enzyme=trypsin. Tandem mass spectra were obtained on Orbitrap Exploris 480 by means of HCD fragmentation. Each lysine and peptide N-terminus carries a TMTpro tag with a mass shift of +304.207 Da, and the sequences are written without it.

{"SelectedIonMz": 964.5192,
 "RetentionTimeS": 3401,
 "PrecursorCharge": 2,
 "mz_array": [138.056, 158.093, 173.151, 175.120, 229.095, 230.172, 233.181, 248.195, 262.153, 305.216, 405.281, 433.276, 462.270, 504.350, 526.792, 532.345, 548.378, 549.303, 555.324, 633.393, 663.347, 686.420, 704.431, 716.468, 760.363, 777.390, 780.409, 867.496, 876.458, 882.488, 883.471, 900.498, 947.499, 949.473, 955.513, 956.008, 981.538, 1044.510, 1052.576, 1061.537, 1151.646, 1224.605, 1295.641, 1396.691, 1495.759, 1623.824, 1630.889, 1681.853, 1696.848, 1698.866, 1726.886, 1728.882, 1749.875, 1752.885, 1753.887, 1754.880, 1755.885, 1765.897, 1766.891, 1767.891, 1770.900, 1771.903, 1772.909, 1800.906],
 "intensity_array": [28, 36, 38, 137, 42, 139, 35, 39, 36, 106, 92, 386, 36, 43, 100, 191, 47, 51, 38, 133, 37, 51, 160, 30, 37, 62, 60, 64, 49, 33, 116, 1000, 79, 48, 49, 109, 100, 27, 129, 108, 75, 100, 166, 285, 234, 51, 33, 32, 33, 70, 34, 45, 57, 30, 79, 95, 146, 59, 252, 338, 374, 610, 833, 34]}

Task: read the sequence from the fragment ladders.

The 2+ precursor ion, m/z 964.5192, has neutral mass 1927.024 Da.

y series | from C-terminus | start H2O + H+ (19.018):
y1 175.120: +156.102 = R
y2 262.153: +87.033 = S
y4 462.270: +200.117 = possibly L/I + S, or T + V
y5 549.303: +87.033 = S
y6 663.347: +114.044 = N
y7 777.390: +114.043 = N
y8 876.458: +99.068 = V
y9 947.499: +71.041 = A
y10 1061.537: +114.038 = N
y11 1224.605: +163.068 = Y
y12 1295.641: +71.036 = A
y13 1396.691: +101.050 = T
y14 1495.759: +99.068 = V
From the end of the y ladder to the whole peptide (MH+): 432.27 = Q with the terminal +304.21

b ladder from the N-terminus, baseline proton = 1.007:
b1 433.276: +432.269 = Q with the terminal +304.21
b2 532.345: +99.069 = V
b3 633.393: +101.048 = T
b4 704.431: +71.038 = A
b5 867.496: +163.065 = Y
b6 981.538: +114.042 = N
b7 1052.576: +71.038 = A
b8 1151.646: +99.070 = V

These singly charged ions give only part of the sequence: QVTAYNAVNNS[gap 200.117]SR.

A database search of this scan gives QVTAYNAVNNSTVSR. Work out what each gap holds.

- TV: calculated 200.116, observed 200.117
The peptide's calculated mass is 1927.008 Da.

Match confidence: 0.99
Peak assignments: b1 (433.276); y13 (1396.691); y14 (1495.759); b2 (532.345); y12 (1295.641); b4 (704.431); y1 (175.120); b3 (633.393); b7 (1052.576); precursor-17(2+) (956.008); y10 (1061.537); tag ion (305.216); y11 (1224.605); b6 (981.538); a1 (405.281); y9 (947.499); b8 (1151.646); b5 (867.496); y7 (777.390); y5 (549.303); b4-18 (686.420); y8 (876.458); precursor-18(2+) (955.513); a2 (504.350); y6 (663.347); y7-17 (760.363); y1-17 (158.093); y2 (262.153); y4 (462.270); y10-17 (1044.510)